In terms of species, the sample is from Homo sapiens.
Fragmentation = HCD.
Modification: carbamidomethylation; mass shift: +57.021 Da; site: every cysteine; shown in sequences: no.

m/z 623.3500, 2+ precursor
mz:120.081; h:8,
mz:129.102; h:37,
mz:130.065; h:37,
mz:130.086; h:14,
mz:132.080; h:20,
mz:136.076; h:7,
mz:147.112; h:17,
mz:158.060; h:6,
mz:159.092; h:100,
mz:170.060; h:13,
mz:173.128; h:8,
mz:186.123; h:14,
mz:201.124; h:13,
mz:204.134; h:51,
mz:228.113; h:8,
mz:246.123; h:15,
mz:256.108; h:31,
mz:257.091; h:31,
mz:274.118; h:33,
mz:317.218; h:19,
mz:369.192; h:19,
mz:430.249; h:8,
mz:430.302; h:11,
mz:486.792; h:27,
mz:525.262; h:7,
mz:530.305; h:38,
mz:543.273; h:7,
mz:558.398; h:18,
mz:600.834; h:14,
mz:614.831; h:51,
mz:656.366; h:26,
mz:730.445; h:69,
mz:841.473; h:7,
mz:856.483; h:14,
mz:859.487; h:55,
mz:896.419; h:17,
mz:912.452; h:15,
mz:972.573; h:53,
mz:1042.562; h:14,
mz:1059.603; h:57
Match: WSLEGN(+0.98)KLIGK (highly likely, 90%)
Error: +7.2 ppm | Matched intensity: 79% | Cleavages seen: 9 of 10 | Protein match: Fatty acid-binding protein, intestinal (FABP2, P12104) | Location: 83-93 | Taxon: Homo sapiens | Measured neutral mass: 1244.685 Da | Residues the ladder does not order: G5-N6
Matched peaks: 129.102 is y1-H2O | 130.086 is y1-NH3 | 147.112 is y1 | 159.092 is imm(W) | 173.128 is int(SL-CO) | 186.123 is y2-H2O | 201.124 is int(SL) | 204.134 is y2 | 246.123 is a2 | 256.108 is b2-H2O | 274.118 is b2 | 317.218 is y3 | 369.192 is b3-H2O | 430.249 is y8 2+ | 430.302 is y4 | 486.792 is y9 2+ | 530.305 is y10 2+ | 558.398 is y5 | 614.831 is prec-NH3 2+ | 730.445 is y7 | 841.473 is y8-H2O | 859.487 is y8 | 912.452 is b8-NH3 | 972.573 is y9 | 1042.562 is b9 | 1059.603 is y10